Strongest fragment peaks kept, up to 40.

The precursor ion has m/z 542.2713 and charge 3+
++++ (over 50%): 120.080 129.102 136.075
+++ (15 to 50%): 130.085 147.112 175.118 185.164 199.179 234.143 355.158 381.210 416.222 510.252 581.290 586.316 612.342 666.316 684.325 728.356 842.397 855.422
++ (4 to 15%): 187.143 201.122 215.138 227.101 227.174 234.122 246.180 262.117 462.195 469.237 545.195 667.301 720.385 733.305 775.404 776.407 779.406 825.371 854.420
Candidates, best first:
#1 KNPEQSVNFAEFSK (99%)
Modifications: none
Precursor error: +1.7 ppm
Bond coverage: 9 of 13
Precursor neutral mass: 1623.792 Da
Peaks accounted for:
immonium F 120.080
y1-H2O 129.102
y1-NH3 130.085
y1 147.112
y2 234.143
int PEQ 355.158
y3 381.210
int NFAE 462.195
b4 469.237
y4 510.252
y5 581.290
b6-H2O 666.316
b6-NH3 667.301
b6 684.325
y6 728.356
y7-NH3 825.371
y7 842.397

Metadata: The sample analysed here came from Sparus aurata. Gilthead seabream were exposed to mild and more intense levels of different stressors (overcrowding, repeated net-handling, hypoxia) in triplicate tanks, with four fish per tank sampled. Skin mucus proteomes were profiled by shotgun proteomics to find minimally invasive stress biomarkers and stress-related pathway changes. Protein digestion was performed with trypsin. The instrument in this experiment was Q Exactive.